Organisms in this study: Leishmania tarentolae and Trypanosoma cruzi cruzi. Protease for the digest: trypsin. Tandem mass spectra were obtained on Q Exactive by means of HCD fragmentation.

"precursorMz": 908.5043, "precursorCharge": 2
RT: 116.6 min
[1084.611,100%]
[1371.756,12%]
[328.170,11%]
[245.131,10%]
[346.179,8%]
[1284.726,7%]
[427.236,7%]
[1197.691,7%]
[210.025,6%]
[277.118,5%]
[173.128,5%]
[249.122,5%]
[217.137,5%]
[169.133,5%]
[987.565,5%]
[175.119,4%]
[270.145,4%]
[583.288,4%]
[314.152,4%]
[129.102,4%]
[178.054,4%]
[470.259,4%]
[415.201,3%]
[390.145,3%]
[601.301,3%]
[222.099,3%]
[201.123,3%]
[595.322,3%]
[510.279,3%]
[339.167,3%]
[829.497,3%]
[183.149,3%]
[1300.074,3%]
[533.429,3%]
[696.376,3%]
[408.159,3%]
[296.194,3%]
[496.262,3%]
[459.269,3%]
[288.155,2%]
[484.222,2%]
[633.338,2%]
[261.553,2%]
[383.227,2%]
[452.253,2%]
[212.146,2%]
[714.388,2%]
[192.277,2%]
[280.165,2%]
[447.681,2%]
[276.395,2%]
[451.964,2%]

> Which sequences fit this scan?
{"LMTVSSLPGTTVAVNAVR": "high"}

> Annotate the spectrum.
1084.611 is y11, 1371.756 is y14, 328.170 is b3-H2O, 245.131 is b2, 346.179 is b3, 1284.726 is y13, 427.236 is b4-H2O, 1197.691 is y12, 173.128 is internal TV-CO, 217.137 is a2, 987.565 is y10, 175.119 is y1, 270.145 is internal TVS-H2O, 601.301 is b6-H2O, 201.123 is internal TV, 829.497 is y8, 459.269 is y4, 288.155 is internal TVS, 714.388 is b7-H2O